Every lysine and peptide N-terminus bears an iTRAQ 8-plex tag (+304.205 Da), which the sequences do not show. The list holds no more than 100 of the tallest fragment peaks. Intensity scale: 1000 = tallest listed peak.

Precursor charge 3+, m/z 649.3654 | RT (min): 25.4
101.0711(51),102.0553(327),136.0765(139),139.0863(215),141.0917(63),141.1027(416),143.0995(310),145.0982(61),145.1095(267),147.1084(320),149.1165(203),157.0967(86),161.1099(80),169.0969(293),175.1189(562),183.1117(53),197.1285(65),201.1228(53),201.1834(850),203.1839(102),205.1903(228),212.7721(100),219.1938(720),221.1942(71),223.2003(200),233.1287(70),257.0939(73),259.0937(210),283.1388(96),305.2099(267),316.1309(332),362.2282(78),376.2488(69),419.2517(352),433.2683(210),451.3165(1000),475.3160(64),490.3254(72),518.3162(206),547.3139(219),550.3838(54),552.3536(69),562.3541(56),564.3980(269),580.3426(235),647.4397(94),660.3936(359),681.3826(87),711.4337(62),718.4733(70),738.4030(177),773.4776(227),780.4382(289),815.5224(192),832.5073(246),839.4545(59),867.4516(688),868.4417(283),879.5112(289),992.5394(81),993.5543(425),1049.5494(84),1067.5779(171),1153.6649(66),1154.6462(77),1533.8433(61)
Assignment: GAFTGEISPAM[Oxidation]IK 0.99
Modifications: oxidation on M11
Error: -3.1 ppm
Matched intensity: 34%
Measured neutral mass: 1945.074 Da
Fragment ions: 451.3165 (y1) | 564.3980 (y2) | 711.4337 (y3) | 879.5112 (y5) | 362.2282 (b1) | 433.2683 (b2) | 580.3426 (b3) | 681.3826 (b4) | 738.4030 (b5) | 867.4516 (b6) | 1067.5779 (b8) | 647.4397 (y3-64) | 718.4733 (y4-64) | 815.5224 (y5-64) | 1049.5494 (b8-18) | 839.4545 (a6) | 316.1309 (int PAM[Oxidation]) | 102.0553 (E immonium) | 305.2099 (intact tag)

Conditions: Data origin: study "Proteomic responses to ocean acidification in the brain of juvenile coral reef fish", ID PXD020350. Source species: Acanthochromis polyacanthus. Sample conditions: material: whole brain; time: juvenile, 5 weeks old; extract: protein, tryptic peptides, SCX fractionated; mixed channels: control and elevated CO2 (short-term, long-term, inter-generational) for sensitive and tolerant parental phenotypes. The digest was prepared with trypsin. Note that the instrument was Q Exactive HF.